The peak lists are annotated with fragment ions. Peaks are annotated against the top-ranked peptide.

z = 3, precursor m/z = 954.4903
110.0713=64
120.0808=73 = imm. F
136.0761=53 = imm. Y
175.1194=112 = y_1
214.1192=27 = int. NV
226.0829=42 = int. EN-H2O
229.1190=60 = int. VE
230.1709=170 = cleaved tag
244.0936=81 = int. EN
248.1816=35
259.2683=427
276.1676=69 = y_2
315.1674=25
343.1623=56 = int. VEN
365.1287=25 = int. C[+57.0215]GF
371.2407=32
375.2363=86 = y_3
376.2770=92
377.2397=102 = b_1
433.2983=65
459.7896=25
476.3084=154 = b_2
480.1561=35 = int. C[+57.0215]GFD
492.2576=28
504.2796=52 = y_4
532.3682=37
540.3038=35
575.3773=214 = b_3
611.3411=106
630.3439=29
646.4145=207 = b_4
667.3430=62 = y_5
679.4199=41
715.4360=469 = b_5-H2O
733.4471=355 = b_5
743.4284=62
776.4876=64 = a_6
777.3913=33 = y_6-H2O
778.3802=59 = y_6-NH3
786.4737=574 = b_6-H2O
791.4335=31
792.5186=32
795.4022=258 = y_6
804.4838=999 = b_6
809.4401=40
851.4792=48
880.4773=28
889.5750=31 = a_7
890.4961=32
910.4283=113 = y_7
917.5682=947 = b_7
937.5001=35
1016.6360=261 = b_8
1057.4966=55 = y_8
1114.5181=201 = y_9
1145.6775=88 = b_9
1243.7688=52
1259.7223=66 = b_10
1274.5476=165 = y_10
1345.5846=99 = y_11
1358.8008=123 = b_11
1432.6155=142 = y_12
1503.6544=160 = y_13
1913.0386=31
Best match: [+229.1629]-FVVASALVENVASAC[+57.0215]GFDQYEVTR
Probability: 90%
PTMs: a TMT 6/10/11-plex tag on the N-terminus and carbamidomethylation on C15; Molecular formula: C124[13C]4H198N31[15N]O40S; Error: +7.8 ppm; Bond coverage: 23 of 23; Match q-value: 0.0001; Organism: Bacillus subtilis; Neutral mass: 2860.449 Da; Stretches of unproven order: none

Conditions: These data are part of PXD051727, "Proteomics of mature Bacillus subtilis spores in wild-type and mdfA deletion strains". Sample species: Bacillus subtilis PY79. Experimental condition: strain: PY79; material: mature spores; extract: high pH reversed-phase peptide fraction; fraction: 6. The protease here was trypsin. For these measurements the instrument was Orbitrap Fusion.